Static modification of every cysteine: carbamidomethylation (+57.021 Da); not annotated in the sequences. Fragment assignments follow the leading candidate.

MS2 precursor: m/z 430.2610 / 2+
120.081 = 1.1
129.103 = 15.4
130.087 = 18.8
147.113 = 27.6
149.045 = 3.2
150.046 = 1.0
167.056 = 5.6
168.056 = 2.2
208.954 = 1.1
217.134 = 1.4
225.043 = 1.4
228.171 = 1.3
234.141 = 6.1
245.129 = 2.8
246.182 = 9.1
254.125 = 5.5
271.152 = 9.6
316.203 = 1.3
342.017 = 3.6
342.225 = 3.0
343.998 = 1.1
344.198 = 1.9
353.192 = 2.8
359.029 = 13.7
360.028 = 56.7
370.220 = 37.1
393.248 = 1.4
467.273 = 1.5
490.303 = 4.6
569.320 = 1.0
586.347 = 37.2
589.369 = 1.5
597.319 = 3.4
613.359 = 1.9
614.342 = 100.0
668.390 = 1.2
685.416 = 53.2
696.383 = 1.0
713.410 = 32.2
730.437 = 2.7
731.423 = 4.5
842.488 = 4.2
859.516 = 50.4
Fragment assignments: 147.113: y1 +K | 246.182: y2 +V | 393.248: y3 +F | 490.303: y4 +P | 589.369: y5 +V | 271.152: b2 +NR | 370.220: b3 +V | 467.273: b4 +P | 234.141: b4^2 | 614.342: b5 +F | 713.410: b6 +V | 129.103: y1-18 | 130.087: y1-17 | 228.171: y2-18 | 254.125: b2-17 | 353.192: b3-17 | 597.319: b5-17 | 696.383: b6-17 | 342.225: a3 | 586.347: a5 | 685.416: a6 | 859.516: precursor | 217.134: PF-28 internal | 245.129: PF internal | 344.198: VPF internal | 120.081: imm F
ID: NRVPFVK (prob. 99%)
Modifications: none; Theoretical neutral mass: 858.5076 Da; Measured neutral mass: 858.507 Da; Order taken from the database: N1-R2

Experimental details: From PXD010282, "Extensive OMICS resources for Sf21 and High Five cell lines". The study's record names Spodoptera frugiperda and Trichoplusia ni. Sample details: strain: High Five; material: cells; extract: tryptic peptides, high pH reversed-phase prefractionated; method: MaxQuant Andromeda peak list, HCD FTMS. Digestion was done with trypsin. The software merged each recognised isotope cluster into one peak at charge 1.